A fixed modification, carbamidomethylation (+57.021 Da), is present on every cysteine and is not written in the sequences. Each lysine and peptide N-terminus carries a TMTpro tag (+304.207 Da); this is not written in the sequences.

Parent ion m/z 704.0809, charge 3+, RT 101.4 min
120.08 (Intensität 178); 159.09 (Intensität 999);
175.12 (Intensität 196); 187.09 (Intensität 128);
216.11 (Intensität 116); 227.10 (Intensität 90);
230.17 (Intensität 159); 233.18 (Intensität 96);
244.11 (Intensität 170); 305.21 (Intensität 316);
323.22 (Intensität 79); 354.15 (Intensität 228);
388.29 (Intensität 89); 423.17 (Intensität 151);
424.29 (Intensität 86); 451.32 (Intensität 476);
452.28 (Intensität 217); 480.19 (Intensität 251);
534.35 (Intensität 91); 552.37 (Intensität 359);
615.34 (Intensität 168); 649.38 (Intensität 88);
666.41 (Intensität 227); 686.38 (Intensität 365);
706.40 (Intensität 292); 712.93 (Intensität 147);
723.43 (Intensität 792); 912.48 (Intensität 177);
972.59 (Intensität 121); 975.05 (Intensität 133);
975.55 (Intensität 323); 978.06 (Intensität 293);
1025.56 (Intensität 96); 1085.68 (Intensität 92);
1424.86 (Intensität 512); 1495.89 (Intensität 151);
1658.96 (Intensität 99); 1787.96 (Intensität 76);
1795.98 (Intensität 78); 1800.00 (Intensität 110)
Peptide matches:
1) FYAPELLFFAKR 99%
Chemical formula: C92[13C]14H158N18[15N]4O22
Monoisotopic mass: 2109.2272 Da
Protein's organism: Homo sapiens
Peptide ends: one end was not made by the enzyme
Residues whose order the peaks leave open: P4-E5, F8-K11
Labelled peaks: 120.08 -> imm(F), 175.12 -> y_1, 305.21 -> cleaved tag, 424.29 -> a_1, 452.28 -> b_1, 615.34 -> b_2, 686.38 -> b_3, 712.93 -> y_9(2+), 912.48 -> b_5, 972.59 -> y_5, 1025.56 -> b_6, 1085.68 -> y_6, 1424.86 -> y_9, 1495.89 -> y_10, 1658.96 -> y_11

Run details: In terms of species, the sample is from Homo sapiens. The digest was prepared with trypsin. For these measurements the instrument was Orbitrap Exploris 480 and fragmentation was done by HCD.